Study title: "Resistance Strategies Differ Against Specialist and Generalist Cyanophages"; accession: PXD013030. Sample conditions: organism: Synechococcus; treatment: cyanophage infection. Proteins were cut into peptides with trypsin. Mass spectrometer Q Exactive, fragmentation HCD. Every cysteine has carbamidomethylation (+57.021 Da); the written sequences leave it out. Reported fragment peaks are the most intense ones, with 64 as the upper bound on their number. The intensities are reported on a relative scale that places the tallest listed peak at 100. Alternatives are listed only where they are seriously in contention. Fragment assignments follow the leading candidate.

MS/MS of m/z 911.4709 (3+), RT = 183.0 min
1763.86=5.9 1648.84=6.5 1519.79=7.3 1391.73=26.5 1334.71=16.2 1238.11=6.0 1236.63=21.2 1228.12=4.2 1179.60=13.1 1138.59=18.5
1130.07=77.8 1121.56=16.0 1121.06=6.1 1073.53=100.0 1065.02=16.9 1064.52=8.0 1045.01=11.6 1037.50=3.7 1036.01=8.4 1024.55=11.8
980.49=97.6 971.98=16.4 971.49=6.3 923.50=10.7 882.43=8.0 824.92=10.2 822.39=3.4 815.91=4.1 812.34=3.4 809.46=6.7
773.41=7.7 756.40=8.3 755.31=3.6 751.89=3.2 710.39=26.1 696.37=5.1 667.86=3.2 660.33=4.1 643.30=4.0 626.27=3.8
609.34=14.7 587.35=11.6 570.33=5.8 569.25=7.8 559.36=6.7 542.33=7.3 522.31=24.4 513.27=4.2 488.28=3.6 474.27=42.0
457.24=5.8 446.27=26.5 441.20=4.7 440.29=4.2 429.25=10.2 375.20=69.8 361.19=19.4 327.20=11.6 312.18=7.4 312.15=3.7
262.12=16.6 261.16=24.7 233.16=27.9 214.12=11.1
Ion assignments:
- internal NV, 214.12
- a2, 233.16
- b2, 261.16
- internal FN, 262.12
- y2, 312.18
- internal NVL, 327.20
- internal FNV, 361.19
- b3, 375.20
- internal EPVD, 441.20
- a4, 446.27
- b4-NH3, 457.24
- b4, 474.27
- y4, 522.31
- a5, 559.36
- internal PVDEQ, 569.25
- b5-NH3, 570.33
- b5, 587.35
- y5, 609.34
- y12++, 667.86
- y13++, 696.37
- y6, 710.39
- y14-NH3++, 751.89
- b7-NH3, 756.40
- b7, 773.41
- y7, 809.46
- y15-H2O++, 815.91
- y15++, 824.92
- y16++, 882.43
- y8, 923.50
- y18-H2O++, 971.49
- y18-NH3++, 971.98
- y18++, 980.49
- y9, 1024.55
- y19-H2O++, 1036.01
- y19++, 1045.01
- y20-H2O++, 1064.52
- y20-NH3++, 1065.02
- y20++, 1073.53
- y21-H2O++, 1121.06
- y10-NH3, 1121.56
- y21++, 1130.07
- y10, 1138.59
- y22++, 1179.60
- y23-NH3++, 1228.12
- y23++, 1236.63
- y12, 1334.71
- y13, 1391.73
- y14, 1519.79
- y15, 1648.84
- y16, 1763.86
Top hit: IFNVLGEPVDEQGPVNTNVTSPIHR
Reliability: 0.99
Elemental formula: C120H190N34O39
Calculated mass: 2731.3929 Da
Error: -0.8 ppm
Matched intensity: 93%
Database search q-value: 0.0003
Measured neutral mass: 2731.391 Da